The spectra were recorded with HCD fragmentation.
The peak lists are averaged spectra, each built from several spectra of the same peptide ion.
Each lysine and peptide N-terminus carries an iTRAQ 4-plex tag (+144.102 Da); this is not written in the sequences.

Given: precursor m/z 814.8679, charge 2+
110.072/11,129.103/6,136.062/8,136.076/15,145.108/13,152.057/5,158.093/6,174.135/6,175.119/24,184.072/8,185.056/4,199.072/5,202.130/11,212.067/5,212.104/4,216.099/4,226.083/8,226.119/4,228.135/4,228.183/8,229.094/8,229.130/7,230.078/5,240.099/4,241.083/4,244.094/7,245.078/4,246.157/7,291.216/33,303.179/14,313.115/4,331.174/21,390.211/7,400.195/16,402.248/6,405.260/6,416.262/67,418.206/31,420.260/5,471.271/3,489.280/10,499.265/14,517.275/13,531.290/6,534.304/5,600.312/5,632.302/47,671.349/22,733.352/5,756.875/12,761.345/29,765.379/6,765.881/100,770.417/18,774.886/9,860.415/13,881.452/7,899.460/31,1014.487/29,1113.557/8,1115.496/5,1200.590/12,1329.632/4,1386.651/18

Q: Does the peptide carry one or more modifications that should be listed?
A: Yes. Present: phosphorylation on S9.

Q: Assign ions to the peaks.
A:
175.119	y1
246.157	y2
416.262	y4
531.290	y5
202.130	b1
331.174	b2
418.206	b3
517.275	b4
632.302	b5
761.345	b6
860.415	b7
158.093	y1-17
229.130	y2-17
600.312	y6-98
671.349	y7-98
770.417	y8-98
899.460	y9-98
1014.487	y10-98
1113.557	y11-98
1200.590	y12-98
1329.632	y13-98
400.195	b3-18
499.265	b4-18
1115.496	b10-98
174.135	a1
303.179	a2
390.211	a3
489.280	a4
733.352	a6
765.881	p-98^2
245.078	int. DE
145.108	whole tag

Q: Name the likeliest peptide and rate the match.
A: GESVDEVAS(ph)DGIAR
Probability correct: 0.99

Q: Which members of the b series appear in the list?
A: b1, b2, b3, b4, b5, b6 and b7.

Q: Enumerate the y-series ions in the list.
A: y1, y2, y4 and y5.